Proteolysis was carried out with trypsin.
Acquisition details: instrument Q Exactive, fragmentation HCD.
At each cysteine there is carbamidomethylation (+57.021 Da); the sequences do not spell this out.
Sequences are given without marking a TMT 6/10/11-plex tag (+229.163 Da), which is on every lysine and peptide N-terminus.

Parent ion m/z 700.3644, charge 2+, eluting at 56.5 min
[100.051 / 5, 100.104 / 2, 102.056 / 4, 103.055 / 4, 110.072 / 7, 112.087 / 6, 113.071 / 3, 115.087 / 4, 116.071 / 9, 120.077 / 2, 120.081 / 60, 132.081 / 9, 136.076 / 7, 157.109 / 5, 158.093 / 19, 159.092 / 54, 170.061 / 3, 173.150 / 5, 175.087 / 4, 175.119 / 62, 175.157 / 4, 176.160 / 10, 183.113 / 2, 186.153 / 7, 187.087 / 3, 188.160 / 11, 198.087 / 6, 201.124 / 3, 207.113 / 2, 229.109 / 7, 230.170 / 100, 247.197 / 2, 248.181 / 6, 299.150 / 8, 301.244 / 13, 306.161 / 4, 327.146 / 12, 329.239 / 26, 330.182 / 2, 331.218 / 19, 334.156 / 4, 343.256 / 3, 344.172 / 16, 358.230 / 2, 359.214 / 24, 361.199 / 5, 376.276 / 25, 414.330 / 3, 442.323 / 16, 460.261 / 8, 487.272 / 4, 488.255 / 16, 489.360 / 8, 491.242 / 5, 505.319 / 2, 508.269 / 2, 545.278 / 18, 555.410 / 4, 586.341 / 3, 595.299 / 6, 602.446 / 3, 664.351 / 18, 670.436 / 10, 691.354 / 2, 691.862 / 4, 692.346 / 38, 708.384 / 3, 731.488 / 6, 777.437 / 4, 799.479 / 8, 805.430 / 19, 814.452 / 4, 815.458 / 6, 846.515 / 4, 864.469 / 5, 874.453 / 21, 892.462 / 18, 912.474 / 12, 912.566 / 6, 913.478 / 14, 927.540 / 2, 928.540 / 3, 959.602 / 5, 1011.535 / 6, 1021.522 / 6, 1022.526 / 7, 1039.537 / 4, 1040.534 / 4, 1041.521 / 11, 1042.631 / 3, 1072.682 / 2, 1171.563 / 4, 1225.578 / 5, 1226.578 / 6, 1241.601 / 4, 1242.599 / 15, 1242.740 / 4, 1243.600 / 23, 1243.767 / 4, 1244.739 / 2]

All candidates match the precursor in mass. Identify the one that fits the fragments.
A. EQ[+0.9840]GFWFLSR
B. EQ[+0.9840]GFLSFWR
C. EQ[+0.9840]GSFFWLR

B

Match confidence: near certain
Fragment matches: 102.056 = immonium E, 112.087 = immonium R-NH3, 120.081 = immonium F, 157.109 = y1-H2O, 158.093 = y1-NH3, 159.092 = immonium W, 175.119 = y1, 183.113 = internal LS-H2O, 201.124 = internal LS, 230.170 = whole tag, 306.161 = internal FW-CO, 331.218 = a1, 334.156 = internal FW, 344.172 = y2-NH3, 359.214 = b1, 361.199 = y2, 460.261 = a2, 488.255 = b2, 491.242 = y3-NH3, 508.269 = y3, 545.278 = b3, 595.299 = y4, 664.351 = a4, 691.354 = p-H2O(2+), 692.346 = b4, 708.384 = y5, 777.437 = a5, 805.430 = b5, 864.469 = a6, 874.453 = b6-H2O, 892.462 = b6, 912.474 = y7, 913.478 = y7 M+1, 1011.535 = a7, 1021.522 = b7-H2O, 1022.526 = b7-H2O M+1, 1039.537 = b7, 1040.534 = b7 M+1, 1041.521 = y8